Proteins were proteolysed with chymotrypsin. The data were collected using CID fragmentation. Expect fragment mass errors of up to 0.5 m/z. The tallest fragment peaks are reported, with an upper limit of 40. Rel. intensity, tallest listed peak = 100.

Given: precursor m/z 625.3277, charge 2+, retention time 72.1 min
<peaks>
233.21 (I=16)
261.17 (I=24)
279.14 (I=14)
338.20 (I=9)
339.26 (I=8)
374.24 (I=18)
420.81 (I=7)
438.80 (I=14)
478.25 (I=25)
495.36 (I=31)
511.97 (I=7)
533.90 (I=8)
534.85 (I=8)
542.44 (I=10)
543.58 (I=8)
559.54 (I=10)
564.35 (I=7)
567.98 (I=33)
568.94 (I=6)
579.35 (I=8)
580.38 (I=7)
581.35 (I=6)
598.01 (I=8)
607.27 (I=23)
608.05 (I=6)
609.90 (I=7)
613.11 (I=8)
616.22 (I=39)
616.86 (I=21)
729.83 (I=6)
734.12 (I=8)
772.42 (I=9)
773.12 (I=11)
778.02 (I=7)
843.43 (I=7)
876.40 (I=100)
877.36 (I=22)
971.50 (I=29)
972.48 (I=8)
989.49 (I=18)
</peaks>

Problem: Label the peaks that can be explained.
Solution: 279.14 [y2 +PY], 478.25 [y4 +AK], 607.27 [y5 +E], 876.40 [y8 +PDG], 438.80 [y8(2+)], 989.49 [y9 +L], 495.36 [y9(2+)], 261.17 [b2 +LF], 374.24 [b3 +L], 772.42 [b7], 843.43 [b8 +A], 971.50 [b9 +K], 233.21 [a2], 616.22 [parent-H2O(2+)], 877.36 [y8 M+1]

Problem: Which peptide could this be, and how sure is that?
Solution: LFLPDGEAKPY [99%]

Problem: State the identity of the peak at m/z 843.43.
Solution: Peak m/z 843.43 -> b8: the first 8 residues (LFLPDGEA), charge 1+.

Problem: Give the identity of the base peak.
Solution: For m/z 876.40, the assignment is y8: the last 8 residues (PDGEAKPY), charge 1+.